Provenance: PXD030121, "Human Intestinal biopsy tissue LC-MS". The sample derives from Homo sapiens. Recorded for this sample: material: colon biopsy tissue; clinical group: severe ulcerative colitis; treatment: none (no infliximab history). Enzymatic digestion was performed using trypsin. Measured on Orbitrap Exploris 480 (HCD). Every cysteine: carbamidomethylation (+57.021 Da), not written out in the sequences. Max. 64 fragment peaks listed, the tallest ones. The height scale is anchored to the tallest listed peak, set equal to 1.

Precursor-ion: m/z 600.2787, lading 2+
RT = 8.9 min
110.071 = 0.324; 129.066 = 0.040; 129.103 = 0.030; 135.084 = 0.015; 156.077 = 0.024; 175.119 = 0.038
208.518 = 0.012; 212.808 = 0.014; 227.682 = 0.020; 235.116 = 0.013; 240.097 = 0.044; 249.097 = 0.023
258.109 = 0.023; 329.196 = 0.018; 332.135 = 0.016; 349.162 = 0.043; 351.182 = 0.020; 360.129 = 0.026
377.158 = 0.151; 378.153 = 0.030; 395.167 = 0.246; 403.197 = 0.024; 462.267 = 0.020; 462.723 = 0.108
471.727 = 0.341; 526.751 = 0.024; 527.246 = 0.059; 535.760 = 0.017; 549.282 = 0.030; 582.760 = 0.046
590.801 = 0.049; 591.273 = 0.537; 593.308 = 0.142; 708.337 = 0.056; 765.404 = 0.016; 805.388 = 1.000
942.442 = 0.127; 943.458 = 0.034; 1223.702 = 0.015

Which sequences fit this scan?
EQHPDMSVTR
P(correct): 99%

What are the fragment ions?
immonium H (110.071), y1 (175.119), b2-H2O (240.097), b2 (258.109), b3-H2O (377.158), b3 (395.167), y7^2+ (403.197), y4 (462.267), y8-H2O^2+ (462.723), y8^2+ (471.727), y9-H2O^2+ (526.751), y9-NH3^2+ (527.246), y9^2+ (535.760), p-H2O^2+ (591.273), y5 (593.308), y6 (708.337), y7 (805.388), y8 (942.442)

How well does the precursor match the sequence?
+2.3 ppm, based on a calculated m/z of 600.2773.

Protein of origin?
Band 4.1-like protein 2 (EPB41L2, O43491), residues 981 to 990.

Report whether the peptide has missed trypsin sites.
The peptide contains none.